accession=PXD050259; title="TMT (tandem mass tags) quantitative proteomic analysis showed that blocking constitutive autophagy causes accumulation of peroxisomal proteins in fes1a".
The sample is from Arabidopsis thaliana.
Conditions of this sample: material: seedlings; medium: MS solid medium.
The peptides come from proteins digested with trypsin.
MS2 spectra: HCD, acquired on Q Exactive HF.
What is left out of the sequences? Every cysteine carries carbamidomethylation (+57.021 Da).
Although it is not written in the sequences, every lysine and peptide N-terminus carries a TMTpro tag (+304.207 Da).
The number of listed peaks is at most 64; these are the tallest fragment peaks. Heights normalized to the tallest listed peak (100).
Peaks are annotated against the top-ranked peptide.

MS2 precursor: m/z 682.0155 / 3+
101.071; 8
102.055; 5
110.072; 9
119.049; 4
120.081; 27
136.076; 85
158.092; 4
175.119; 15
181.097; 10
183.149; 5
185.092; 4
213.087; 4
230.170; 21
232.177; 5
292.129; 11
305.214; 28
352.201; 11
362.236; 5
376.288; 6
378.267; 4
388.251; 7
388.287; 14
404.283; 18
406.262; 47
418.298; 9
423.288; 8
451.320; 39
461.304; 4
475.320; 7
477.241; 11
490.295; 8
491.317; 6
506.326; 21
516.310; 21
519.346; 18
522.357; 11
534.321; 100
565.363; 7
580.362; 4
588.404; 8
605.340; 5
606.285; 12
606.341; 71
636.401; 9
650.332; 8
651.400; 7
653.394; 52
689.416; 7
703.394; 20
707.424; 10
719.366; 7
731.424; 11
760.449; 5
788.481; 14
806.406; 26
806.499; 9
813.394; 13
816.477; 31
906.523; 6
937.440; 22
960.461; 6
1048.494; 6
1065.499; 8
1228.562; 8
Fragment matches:
ion	m/z
y1 +R	175.119
y4 +NST	477.241
y5 +E	606.285
y6 +L	719.366
y7 +S	806.406
y8 +M	937.440
y9 +Q	1065.499
y10 +Y	1228.562
b1 +V	404.283
b2 +S	491.317
b3 +D	606.341
b4 +P	703.394
b5 +I	816.477
y1-NH3	158.092
a1	376.288
a5	788.481
imm(Q)	101.071
imm(E)	102.055
imm(Y)	136.076
tag ion	305.214
Rank 1: VSDPIYQMSLENSTR
Conf.: almost certain
Mass error: -1.0 ppm
Bond coverage: 12 of 14
Observed mass: 2043.025 Da